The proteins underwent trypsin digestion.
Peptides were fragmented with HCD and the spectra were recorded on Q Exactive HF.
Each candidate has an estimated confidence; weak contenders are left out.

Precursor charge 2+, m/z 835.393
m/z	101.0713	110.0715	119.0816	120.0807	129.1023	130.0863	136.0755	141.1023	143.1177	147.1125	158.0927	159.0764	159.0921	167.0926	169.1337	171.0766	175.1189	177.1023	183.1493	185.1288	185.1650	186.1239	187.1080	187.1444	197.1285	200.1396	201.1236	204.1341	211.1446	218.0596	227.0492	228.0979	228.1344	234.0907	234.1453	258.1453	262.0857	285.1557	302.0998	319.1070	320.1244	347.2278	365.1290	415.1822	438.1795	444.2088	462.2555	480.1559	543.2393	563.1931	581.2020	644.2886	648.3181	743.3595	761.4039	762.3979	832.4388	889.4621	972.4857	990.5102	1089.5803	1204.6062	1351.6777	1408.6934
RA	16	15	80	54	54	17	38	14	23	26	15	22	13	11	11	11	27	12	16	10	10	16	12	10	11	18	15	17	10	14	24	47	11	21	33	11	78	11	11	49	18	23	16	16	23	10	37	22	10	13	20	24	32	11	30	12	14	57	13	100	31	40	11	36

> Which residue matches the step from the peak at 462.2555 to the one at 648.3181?
The difference is 186.0626, which corresponds to glutamate (E) with carbamidomethylation, residue mass 186.0641.

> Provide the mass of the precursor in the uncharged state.
By the relation M = (m/z − 1.00728) × 2, M is 1668.771 Da.

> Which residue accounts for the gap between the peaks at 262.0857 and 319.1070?
With a residue mass of 57.0215, glycine (G) matches the gap of 57.0213.

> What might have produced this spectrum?
TC(+57.02)GFDVTGALE(+57.02)DISK 0.90

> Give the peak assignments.
120.0807 [immonium F]; 129.1023 [y1-H2O]; 130.0863 [y1-NH3]; 147.1125 [y1]; 159.0764 [int(TG)]; 185.1288 [int(AL)]; 201.1236 [int(VT)]; 218.0596 [int(C(+57.02)G)]; 234.0907 [a2]; 234.1453 [y2]; 258.1453 [int(VTG)]; 262.0857 [b2]; 302.0998 [int(E(+57.02)D)]; 319.1070 [b3]; 320.1244 [int(GFD)]; 347.2278 [y3]; 365.1290 [int(C(+57.02)GF)]; 415.1822 [int(LE(+57.02)D)]; 462.2555 [y4]; 480.1559 [int(C(+57.02)GFD)]; 563.1931 [b5-H2O]; 581.2020 [b5]; 648.3181 [y5]; 761.4039 [y6]; 832.4388 [y7]; 889.4621 [y8]; 990.5102 [y9]; 1089.5803 [y10]; 1204.6062 [y11]; 1351.6777 [y12]; 1408.6934 [y13]